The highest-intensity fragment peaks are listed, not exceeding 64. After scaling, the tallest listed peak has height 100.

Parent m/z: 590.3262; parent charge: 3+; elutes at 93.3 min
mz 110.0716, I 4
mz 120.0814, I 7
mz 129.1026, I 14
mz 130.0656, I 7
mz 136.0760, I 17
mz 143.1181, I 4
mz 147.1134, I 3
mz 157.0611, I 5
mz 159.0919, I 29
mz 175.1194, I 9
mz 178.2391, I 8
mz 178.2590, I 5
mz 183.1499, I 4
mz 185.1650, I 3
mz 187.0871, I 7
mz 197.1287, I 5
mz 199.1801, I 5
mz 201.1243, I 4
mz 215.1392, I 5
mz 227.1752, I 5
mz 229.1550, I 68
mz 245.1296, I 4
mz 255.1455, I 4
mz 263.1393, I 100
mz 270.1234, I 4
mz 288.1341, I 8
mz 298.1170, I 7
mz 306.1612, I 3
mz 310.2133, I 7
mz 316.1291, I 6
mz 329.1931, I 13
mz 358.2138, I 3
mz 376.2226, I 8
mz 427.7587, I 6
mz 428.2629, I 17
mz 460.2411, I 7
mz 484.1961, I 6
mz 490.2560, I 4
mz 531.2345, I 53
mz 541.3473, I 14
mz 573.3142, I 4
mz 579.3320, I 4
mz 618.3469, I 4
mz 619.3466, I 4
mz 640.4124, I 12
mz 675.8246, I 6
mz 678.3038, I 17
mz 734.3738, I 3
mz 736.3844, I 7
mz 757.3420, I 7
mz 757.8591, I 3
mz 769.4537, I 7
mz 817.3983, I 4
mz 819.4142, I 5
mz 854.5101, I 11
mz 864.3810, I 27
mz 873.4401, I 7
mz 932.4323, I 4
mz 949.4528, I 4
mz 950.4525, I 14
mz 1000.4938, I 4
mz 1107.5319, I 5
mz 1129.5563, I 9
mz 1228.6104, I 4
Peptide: GKLEDLTGWEVIVGPR
Conf.: fairly confident
Mods: none
Formula: C80H129N21O24
Theoretical neutral mass: 1767.9519 Da
Error: +2.7 ppm
Explained intensity: 34%
Backbone bonds with an ion: 6 of 15
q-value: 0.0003
Neutral mass: 1767.957 Da
Matched peaks:
175.1194,y1+
329.1931,y3+
428.2629,y4+
541.3473,y5+
640.4124,y6+
769.4537,y7+
1000.4938,b9+
1129.5563,b10+
1228.6104,b11+
255.1455,y2-NH3+
376.2226,y7-H2O++
263.1393,b5-H2O++
159.0919,imm. W

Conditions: The specimen is from Moorella thermoacetica ATCC 39073. The sample: strain: ATCC 39073. The proteins were cleaved with trypsin. Instrument used: Orbitrap Fusion Lumos. Fragmentation used: HCD.